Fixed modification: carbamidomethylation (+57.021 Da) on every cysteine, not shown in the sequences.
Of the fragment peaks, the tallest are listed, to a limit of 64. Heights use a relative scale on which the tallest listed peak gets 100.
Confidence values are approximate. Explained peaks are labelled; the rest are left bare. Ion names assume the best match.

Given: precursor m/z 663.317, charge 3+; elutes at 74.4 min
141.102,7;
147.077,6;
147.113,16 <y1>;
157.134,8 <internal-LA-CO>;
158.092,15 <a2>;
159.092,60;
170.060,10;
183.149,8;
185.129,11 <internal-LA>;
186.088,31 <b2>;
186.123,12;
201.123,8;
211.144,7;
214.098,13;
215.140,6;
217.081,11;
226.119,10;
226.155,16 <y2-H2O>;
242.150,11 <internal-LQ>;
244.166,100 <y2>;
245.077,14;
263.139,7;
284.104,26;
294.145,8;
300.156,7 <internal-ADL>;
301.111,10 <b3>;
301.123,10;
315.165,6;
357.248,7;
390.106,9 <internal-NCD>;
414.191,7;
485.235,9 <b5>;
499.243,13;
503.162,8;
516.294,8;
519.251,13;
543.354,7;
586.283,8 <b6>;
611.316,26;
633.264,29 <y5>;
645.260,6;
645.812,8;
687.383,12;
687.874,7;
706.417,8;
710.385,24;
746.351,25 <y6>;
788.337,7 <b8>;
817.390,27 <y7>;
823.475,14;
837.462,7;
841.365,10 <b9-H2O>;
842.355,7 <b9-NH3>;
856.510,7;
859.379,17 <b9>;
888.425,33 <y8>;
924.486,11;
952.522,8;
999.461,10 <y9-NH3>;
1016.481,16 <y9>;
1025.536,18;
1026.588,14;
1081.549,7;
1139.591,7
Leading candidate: NADLATSDALQAAINCDPK 0.99
Molecular formula: C81H134N24O32S
Calculated mass: 1986.9317 Da
Bonds covered: 13 of 18
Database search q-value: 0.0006
Protein: Dynamin (GL50803_0014373, E2RU04)
Organism: Giardia intestinalis
Peptide ends: one end was not made by the enzyme
Order not shown by the fragments: N1-A2, L4-A5, S7-D8, N15-D17

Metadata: Origin (species): Giardia lamblia ATCC 50803. Sample details: material: trophozoite cells; medium: TYI-S-33; strain: WB-C6; genotype: parental, metronidazole sensitive. The digesting enzyme was trypsin. Setup: Q Exactive Plus, HCD.